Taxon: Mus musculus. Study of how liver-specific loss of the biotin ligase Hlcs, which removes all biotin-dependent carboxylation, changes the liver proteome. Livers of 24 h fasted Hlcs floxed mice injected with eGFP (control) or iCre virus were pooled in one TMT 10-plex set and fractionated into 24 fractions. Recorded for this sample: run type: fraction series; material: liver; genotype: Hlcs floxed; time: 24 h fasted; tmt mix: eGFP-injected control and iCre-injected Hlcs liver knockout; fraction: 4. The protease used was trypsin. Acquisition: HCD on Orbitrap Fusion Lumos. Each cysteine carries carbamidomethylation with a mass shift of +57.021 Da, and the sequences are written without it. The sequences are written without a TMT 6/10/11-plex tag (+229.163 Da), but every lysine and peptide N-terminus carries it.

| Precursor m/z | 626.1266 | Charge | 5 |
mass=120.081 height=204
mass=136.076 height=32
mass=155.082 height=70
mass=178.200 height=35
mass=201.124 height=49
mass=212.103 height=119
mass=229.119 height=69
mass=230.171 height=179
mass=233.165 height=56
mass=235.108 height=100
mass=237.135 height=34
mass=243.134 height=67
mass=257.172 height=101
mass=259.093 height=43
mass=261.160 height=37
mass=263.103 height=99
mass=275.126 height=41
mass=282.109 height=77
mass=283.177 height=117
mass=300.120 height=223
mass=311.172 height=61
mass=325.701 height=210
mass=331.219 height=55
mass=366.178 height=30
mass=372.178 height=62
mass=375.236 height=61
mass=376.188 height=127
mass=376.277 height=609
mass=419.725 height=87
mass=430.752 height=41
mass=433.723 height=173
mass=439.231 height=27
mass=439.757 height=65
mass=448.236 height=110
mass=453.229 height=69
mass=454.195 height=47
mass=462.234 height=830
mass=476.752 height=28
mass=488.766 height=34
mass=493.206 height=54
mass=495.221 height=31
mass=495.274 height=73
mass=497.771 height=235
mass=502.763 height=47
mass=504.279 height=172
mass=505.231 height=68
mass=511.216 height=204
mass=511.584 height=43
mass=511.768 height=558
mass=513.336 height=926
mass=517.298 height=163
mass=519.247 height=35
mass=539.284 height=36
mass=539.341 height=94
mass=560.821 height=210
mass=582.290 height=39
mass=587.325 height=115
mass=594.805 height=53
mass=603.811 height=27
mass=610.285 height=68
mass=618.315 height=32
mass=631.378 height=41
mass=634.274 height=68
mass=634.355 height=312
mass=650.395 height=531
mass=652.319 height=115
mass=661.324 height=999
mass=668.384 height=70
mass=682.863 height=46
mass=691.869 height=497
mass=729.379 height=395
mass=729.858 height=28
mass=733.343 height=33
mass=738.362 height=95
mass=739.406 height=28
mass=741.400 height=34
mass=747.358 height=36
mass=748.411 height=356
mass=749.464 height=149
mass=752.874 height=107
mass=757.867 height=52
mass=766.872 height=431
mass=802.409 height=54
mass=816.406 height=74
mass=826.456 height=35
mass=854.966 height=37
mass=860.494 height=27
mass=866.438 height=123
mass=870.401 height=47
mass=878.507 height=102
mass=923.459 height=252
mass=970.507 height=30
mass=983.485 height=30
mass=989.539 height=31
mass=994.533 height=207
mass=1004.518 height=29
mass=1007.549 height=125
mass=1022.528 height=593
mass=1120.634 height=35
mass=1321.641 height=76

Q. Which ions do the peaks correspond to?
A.
661.324	b(10)^2
513.336	y(2)
462.234	b(6)^2
376.277	y(1)
1022.528	b(7)
511.768	b(7)^2
650.395	y(3)
691.869	y(9)^2
766.872	b(13)^2
729.379	b(4)
748.411	y(10)^2
634.355	y(8)^2
923.459	b(6)
300.120	internal PSD
560.821	y(7)^2
325.701	y(3)^2
994.533	a(7)
120.081	immonium F
511.216	internal PSDPGG
230.171	intact tag
433.723	b(5)^2
504.279	y(6)^2
517.298	b(2)
749.464	y(4)
376.188	internal LDF
1007.549	y(6)
866.438	b(5)
212.103	internal PGG
652.319	b(10)-H2O^2
878.507	y(5)
257.172	y(2)^2
235.108	internal DF-CO
263.103	internal DF
738.362	b(12)^2
282.109	internal PSD-H2O
1321.641	b(10)
816.406	b(14)^2
495.274	y(6)-H2O^2
155.082	internal PG
453.229	b(6)-H2O^2
229.119	internal LD
505.231	internal DFLE
243.134	internal LE
439.757	y(5)^2
372.178	internal LEE
311.172	internal PGGV
375.236	y(4)^2
233.165	internal FL-CO
331.219	b(1)
594.805	b(9)-H2O^2
757.867	b(13)-H2O^2
201.124	internal LD-CO
454.195	internal PSDPG
502.763	b(7)-H2O^2
682.863	y(9)-H2O^2
259.093	internal EE
275.126	internal HH
430.752	y(5)-H2O^2
854.966	y(13)^2
261.160	internal FL
539.284	internal PGGVLD
519.247	internal FLEE
826.456	y(12)^2
1120.634	y(7)
237.135	internal VH
989.539	y(6)-H2O
495.221	internal EEVH
366.178	internal EVH
1004.518	y(16)^2
739.406	y(10)-H2O^2
860.494	y(5)-H2O
603.811	b(9)^2

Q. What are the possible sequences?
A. TWPDHGVPSDPGGVLDFLEEVHHK
Conf.: 0.99
Also possible: none close

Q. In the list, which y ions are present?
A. y1, y2, y3, y4, y5, y6, y7, y8, y9, y10, y12, y13 and y16.

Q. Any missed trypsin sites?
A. No site was missed.

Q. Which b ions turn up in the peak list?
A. b1, b2, b4, b5, b6, b7, b9, b10, b12, b13 and b14.

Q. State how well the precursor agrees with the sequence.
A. We calculate m/z 626.1268, so the error is -0.3 ppm.